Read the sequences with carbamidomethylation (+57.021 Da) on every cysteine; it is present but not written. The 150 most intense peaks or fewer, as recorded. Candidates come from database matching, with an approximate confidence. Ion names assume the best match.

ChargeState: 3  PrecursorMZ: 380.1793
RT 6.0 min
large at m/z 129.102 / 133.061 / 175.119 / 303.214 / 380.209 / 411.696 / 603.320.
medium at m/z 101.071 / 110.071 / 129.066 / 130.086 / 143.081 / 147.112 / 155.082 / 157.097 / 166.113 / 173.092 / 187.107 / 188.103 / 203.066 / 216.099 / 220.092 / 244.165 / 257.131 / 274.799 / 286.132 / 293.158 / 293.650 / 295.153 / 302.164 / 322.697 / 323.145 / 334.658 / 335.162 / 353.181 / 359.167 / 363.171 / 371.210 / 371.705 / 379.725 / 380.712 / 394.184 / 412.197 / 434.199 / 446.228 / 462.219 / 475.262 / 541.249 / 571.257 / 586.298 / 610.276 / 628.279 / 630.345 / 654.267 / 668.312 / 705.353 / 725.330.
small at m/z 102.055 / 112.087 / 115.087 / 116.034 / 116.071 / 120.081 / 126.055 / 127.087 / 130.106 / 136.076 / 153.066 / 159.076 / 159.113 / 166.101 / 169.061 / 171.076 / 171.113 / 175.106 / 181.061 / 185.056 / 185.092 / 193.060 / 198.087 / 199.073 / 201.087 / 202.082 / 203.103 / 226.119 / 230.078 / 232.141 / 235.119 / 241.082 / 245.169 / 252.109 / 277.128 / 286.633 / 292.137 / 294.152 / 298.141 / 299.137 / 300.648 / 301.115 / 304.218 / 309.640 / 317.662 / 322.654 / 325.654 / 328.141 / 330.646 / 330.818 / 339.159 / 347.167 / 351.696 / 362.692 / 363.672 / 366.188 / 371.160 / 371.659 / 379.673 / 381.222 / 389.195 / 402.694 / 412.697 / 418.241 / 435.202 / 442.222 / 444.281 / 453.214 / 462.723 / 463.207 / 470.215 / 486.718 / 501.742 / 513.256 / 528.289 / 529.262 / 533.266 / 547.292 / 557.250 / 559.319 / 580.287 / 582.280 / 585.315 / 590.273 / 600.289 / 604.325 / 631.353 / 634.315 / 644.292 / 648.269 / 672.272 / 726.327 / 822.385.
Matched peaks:
175.119  y(1) +R
347.167  y(3) +GD
434.199  y(4) +S
571.257  y(5) +H
286.132  y(5) 2+
668.312  y(6) +P
334.658  y(6) 2+
725.330  y(7) +G
363.171  y(7) 2+
822.385  y(8) +P
411.696  y(8) 2+
274.799  y(8) 3+
462.219  y(9) 2+ +T
216.099  b(2) +NT
277.128  y(5)-H2O 2+
325.654  y(6)-H2O 2+
402.694  y(8)-H2O 2+
198.087  b(2)-H2O
199.073  b(2)-NH3
299.137  b(3)-H2O
188.103  a(2)
353.181  internal TPGP
389.195  internal PGPH
110.071  imm. H
112.087  imm. R-NH3
286.633  y(5) 2+ 13C
335.162  y(6) 2+ 13C
363.672  y(7) 2+ 13C
412.197  y(8) 2+ 13C
412.697  y(8) 2+ 13C2
435.202  y(4) 13C
462.723  y(9) 2+ 13C
Top candidate: NTTPGPHSGDR, probability 0.99
PTMs: none; Calculated monoisotopic mass: 1137.5163 Da; Explained intensity: 27%; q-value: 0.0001

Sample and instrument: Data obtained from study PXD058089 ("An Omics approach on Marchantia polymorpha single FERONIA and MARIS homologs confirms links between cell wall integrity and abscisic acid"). Species sampled: Marchantia polymorpha. The peptides come from proteins digested with trypsin. MS instrument: Q Exactive Plus | fragmentation: HCD.